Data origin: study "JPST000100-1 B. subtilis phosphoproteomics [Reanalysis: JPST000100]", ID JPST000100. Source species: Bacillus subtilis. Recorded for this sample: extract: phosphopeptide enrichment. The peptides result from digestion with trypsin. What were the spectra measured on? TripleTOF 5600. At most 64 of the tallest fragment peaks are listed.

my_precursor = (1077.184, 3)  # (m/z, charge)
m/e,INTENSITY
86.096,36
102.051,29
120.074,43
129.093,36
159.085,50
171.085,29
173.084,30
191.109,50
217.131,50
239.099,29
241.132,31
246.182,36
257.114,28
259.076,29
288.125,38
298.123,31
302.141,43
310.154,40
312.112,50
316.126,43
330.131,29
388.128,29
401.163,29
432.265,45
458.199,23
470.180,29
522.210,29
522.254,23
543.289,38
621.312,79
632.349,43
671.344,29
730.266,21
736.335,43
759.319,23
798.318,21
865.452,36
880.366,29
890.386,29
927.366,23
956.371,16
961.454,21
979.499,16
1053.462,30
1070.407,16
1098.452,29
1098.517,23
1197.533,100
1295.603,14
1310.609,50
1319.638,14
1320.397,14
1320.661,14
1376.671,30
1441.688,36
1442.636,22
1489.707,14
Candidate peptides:
1. AFNEDPDTHAVIMIGEIGGTAEEEAAEWVK [fairly confident]
Formula: C141H213N35O50S
From protein: Succinate--CoA ligase [ADP-forming] subunit alpha (sucD, P80865)
Location: 194-223
Precursor neutral mass: 3228.530 Da
Fragment ions: y2 at 246.18, y3 at 432.27, y5 at 632.35, y8 at 961.45, y14 at 1489.71, b10 at 1098.45, b11 at 1197.53, b12 at 1310.61, y4-18 at 543.29, b3-17 at 316.13, THA internal at 310.15, AEE internal at 330.13, immonium L/I at 86.10